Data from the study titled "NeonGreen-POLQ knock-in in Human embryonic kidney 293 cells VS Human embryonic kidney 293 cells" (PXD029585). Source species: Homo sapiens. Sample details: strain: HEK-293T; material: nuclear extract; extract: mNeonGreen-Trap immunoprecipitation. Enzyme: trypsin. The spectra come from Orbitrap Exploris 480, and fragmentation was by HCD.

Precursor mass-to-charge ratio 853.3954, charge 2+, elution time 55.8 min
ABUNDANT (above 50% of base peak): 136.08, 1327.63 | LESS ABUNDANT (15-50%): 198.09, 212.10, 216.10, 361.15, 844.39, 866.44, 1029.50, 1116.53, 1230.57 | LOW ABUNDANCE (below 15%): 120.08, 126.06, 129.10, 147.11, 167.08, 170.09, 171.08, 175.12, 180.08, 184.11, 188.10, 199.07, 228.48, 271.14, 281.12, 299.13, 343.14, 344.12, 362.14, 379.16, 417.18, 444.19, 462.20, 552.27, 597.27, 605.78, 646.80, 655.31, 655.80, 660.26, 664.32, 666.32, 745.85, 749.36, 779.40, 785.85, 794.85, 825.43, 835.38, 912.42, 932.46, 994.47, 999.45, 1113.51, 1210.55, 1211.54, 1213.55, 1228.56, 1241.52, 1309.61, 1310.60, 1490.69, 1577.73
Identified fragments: 552.27 y4, 666.32 y5, 779.40 y6, 866.44 y7, 1029.50 y8, 1116.53 y9, 1230.57 y10, 1327.63 y11, 664.32 y11++, 1490.69 y12, 745.85 y12++, 1577.73 y13, 216.10 b2, 379.16 b3, 1310.60 b11, 655.80 b11++, 794.85 b13++, 1213.55 y10-NH3, 1309.61 y11-H2O, 655.31 y11-H2O++, 198.09 b2-H2O, 199.07 b2-NH3, 361.15 b3-H2O, 362.14 b3-NH3, 660.26 b6-NH3, 646.80 b11-H2O++, 785.85 b13-H2O++, 188.10 a2, 844.39 parent-H2O++, 184.11 internal PN-CO, 212.10 internal PN, 281.12 internal PNS-H2O, 299.13 internal PNS, 462.20 internal SYPN, 136.08 imm Y
ID: QSYPNSYSLNRYDV (99%)
Elemental formula: C75H108N20O26; Theoretical neutral mass: 1704.7744 Da; Precursor error: +1.1 ppm; Intensity explained: 81%; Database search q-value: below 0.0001; Source protein: Solute carrier family 35 member E1 (SLC35E1, Q96K37); Organism: Homo sapiens